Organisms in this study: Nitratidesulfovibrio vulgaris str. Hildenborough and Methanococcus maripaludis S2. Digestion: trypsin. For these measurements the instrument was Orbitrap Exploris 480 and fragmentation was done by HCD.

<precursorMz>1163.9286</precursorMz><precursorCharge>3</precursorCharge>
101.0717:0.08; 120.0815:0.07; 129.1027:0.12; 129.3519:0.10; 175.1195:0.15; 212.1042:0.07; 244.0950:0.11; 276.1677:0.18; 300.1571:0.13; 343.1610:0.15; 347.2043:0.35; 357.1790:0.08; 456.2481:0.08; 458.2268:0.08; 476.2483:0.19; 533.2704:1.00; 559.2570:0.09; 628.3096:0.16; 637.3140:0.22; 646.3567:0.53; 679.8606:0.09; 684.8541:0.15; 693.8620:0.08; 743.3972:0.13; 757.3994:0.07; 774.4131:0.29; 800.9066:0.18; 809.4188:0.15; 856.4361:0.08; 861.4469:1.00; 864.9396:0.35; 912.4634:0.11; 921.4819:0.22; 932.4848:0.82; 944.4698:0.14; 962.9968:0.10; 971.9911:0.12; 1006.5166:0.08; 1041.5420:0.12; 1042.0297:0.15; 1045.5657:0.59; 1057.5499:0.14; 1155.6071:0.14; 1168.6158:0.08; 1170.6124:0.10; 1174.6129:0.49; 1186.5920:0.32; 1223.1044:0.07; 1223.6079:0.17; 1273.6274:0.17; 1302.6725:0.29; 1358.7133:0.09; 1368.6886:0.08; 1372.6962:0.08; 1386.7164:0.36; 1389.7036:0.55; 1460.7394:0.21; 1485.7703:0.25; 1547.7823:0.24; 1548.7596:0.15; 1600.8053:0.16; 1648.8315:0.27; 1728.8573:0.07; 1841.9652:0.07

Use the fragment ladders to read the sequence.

Precursor m/z 1163.9286 at 3+ works out to 3488.764 Da neutral mass.

y ions read from the C-terminal end; the starting point is water plus a proton (19.018):
y1 175.1195: +156.1017 = R
y2 276.1677: +101.0482 = T
y3 347.2043: +71.0366 = A
y4 476.2483: +129.0440 = E
y5 533.2704: +57.0221 = G
y6 646.3567: +113.0863 = L/I
y7 774.4131: +128.0564 = Q
y8 861.4469: +87.0338 = S
y9 932.4848: +71.0379 = A
y10 1045.5657: +113.0809 = L/I
y11 1174.6129: +129.0472 = E
y12 1302.6725: +128.0596 = Q
y13 1389.7036: +87.0311 = S
y14 1460.7394: +71.0358 = A
y15 1547.7823: +87.0429 = S
y16 1648.8315: +101.0492 = T
Going from the last y ion to the whole peptide (MH+): 1840.94 = residues left unassigned

b series | from N-terminus | start H+ (1.007):
b ion 300.1571: +299.1498 = a gap consistent with L/I + W
b ion 559.2570: +259.0999 = a gap consistent with C + R, or M + Q
b ion 944.4698: +385.2128 = residues left unassigned
b ion 1057.5499: +113.0801 = L/I
b ion 1186.5920: +129.0421 = E
b ion 1273.6274: +87.0354 = S
b ion 1386.7164: +113.0890 = L/I
b ion 1485.7703: +99.0539 = V
b ion 1600.8053: +115.0350 = D
b ion 1728.8573: +128.0520 = Q

Joining the ladders at b 1728.8573 and y 1648.8315: 113.09 = L/I

Sequence with mass gaps: [299.1498][259.0999][385.2128]LESLVDQLTSASQELASQLGEATR. Any L could be I.

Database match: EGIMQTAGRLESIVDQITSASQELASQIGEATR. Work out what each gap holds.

The gap of 299.1498 is EGI, calculated 299.148.
The gap of 259.0999 is MQ, calculated 259.099.
The gap of 385.2128 is TAGR, calculated 385.207.
Total: 3488.742 Da calculated, 3488.764 Da from the precursor.

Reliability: 98%
Assignments: immonium Q 101.0717, y1 175.1195, internal DQ 244.0950, y2 276.1677, b3 300.1571, internal VDQ 343.1610, y3 347.2043, internal DQI 357.1790, internal IVDQ 456.2481, internal DQIT 458.2268, y4 476.2483, y5 533.2704, b5 559.2570, b12-H2O++ 628.3096, b12++ 637.3140, y6 646.3567, b13-H2O++ 684.8541, b13++ 693.8620, b14++ 743.3972, y7 774.4131, b15++ 800.9066, y8 861.4469, b16++ 864.9396, b17++ 921.4819, y9 932.4848, b9 944.4698, b18-H2O++ 962.9968, b19-H2O++ 1006.5166, b20-H2O++ 1042.0297, y10 1045.5657, b10 1057.5499, y11 1174.6129, b11 1186.5920, b23++ 1223.1044, b23++ isotope 1223.6079, b12 1273.6274, y12 1302.6725, a13 1358.7133, b13-H2O 1368.6886, b13 1386.7164, y13 1389.7036, y14 1460.7394, b14 1485.7703, y15 1547.7823, b15 1600.8053, y16 1648.8315, b16 1728.8573, b17 1841.9652